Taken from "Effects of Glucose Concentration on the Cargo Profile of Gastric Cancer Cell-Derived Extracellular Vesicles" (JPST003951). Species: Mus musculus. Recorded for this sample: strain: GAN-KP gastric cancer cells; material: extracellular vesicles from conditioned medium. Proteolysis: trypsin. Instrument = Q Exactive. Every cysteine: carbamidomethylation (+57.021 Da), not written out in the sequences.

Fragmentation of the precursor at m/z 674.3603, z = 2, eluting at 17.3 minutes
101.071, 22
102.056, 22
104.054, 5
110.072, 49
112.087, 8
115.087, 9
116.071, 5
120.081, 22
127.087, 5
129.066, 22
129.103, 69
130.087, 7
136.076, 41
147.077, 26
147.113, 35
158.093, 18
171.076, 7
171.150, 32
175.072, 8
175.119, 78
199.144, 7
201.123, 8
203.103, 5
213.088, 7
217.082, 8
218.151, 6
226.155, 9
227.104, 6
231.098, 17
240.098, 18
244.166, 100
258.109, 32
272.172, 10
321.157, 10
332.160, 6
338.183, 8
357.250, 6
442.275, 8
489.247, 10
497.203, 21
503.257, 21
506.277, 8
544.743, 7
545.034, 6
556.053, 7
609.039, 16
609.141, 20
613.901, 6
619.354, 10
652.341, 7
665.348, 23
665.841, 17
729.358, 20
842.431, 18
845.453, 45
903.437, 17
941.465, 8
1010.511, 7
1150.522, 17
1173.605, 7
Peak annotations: {"175.119": "y1", "338.183": "y2", "506.277": "y4", "619.354": "y5", "845.453": "y7", "175.072": "b2", "503.257": "b5", "729.358": "b7", "842.431": "b8", "1010.511": "b10", "1173.605": "b11", "158.093": "y1-NH3", "321.157": "y2-NH3", "489.247": "y4-NH3", "258.109": "b3-H2O", "147.077": "a2", "665.348": "precursor-H2O^2", "665.841": "precursor-NH3^2", "332.160": "int PAY", "102.056": "imm(E)", "112.087": "imm(R-NH3)", "136.076": "imm(Y)"}
Proposed peptide: SSTARPELPAYR (confident, 99%)
Modified residues: none; Bonds covered: 6 of 11; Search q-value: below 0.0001; Order taken from the database: T3-R5, P6-E7, P9-A10